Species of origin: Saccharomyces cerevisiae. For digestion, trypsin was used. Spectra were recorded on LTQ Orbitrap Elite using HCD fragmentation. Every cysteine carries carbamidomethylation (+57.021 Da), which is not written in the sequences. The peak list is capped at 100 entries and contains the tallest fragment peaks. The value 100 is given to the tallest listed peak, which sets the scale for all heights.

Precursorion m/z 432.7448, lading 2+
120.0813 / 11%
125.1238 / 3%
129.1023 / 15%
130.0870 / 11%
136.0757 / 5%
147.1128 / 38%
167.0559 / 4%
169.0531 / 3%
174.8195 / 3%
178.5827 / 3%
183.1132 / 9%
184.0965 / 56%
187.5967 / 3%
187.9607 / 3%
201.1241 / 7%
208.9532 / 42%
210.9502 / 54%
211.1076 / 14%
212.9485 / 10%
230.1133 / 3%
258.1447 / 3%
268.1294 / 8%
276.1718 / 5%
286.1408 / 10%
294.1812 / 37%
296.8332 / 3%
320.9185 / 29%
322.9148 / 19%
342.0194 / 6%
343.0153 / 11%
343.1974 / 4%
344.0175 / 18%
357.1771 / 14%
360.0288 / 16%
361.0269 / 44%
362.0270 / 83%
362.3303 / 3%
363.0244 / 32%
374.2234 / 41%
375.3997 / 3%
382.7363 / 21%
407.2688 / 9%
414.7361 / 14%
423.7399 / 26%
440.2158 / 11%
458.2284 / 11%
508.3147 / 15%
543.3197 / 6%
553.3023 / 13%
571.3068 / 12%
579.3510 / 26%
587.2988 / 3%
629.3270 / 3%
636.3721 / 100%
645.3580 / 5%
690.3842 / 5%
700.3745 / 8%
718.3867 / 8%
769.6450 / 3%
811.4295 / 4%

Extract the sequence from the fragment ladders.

The 2+ precursor ion, m/z 432.7448, has neutral mass 863.475 Da.

y-ion series, C-terminus onward, starting at 19.018 (water plus a proton):
y1 147.1128: +128.0950 = K
y2 294.1812: +147.0684 = F
y3 407.2688: +113.0876 = L/I
y4 508.3147: +101.0459 = T
y5 579.3510: +71.0363 = A
y6 636.3721: +57.0211 = G
Subtract the last y ion from the whole peptide (MH+): 228.11 = a gap (could be D + L/I, or E + V, or M + P, in either order)

b series, read from the N-terminus, starting from a proton (1.007):
b2 286.1408: +285.1335 = a gap (could be E + R, or V + W, in either order)
b3 357.1771: +71.0363 = A
b4 458.2284: +101.0513 = T
b5 571.3068: +113.0784 = L/I
b6 718.3867: +147.0799 = F
What is left from the last b ion to MH+ less water: 128.09 = K

The steps fix (228.11 Da)GATLFK, where a mass stands for residues that they leave open. I and L are not distinguished.

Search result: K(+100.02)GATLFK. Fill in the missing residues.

228.11 Da is K(+100.02), whose residues add up to 228.111.
Whole peptide: calculated 863.475 Da, measured 863.475.

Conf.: 0.99
Annotation: {"y1 +K": 147.11, "y2 +F": 294.18, "y3 +L": 407.27, "y4 +T": 508.31, "y5 +A": 579.35, "y6 +G": 636.37, "b2 +K(+100.02)G": 286.14, "b3 +A": 357.18, "b4 +T": 458.23, "b5 +L": 571.31, "b6 +F": 718.39, "y1-H2O": 129.10, "y1-NH3": 130.09, "y2-H2O": 276.17, "b2-H2O": 268.13, "b4-H2O": 440.22, "b5-H2O": 553.30, "b6-H2O": 700.37, "a1": 201.12, "a2": 258.14, "a6": 690.38, "prec-H2O++": 423.74, "internal-GAT": 230.11, "internal-GATL": 343.20, "F immonium": 120.08}